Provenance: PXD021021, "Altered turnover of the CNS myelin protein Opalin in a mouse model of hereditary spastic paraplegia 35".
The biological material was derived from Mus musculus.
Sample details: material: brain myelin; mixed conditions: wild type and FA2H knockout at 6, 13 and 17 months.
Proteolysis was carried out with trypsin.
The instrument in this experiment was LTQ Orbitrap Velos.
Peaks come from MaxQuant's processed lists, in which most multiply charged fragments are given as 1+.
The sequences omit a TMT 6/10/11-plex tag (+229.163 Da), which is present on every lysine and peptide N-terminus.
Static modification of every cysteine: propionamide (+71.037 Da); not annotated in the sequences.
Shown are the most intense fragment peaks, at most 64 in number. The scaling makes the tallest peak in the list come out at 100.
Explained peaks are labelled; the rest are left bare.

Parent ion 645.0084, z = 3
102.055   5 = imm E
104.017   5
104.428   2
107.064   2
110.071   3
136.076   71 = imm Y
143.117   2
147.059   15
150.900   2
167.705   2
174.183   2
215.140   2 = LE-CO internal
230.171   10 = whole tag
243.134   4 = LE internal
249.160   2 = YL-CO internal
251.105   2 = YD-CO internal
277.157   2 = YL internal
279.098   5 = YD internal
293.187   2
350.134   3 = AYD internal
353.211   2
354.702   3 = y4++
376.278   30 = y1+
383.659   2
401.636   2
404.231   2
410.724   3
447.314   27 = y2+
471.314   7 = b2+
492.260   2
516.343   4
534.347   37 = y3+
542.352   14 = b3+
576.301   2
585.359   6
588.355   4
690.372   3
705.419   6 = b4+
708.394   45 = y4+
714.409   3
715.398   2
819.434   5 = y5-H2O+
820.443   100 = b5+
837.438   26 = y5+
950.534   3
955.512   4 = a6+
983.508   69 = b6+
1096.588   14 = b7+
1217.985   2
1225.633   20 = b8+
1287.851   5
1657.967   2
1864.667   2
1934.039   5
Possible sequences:
- IQAYDYLECSAK - confident, 99%
Cleavages seen: 10 of 11; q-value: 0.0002; Protein match: Rho-related GTP-binding protein RhoB (Rhob, P62746); Protein positions: 151-162; Organism: Mus musculus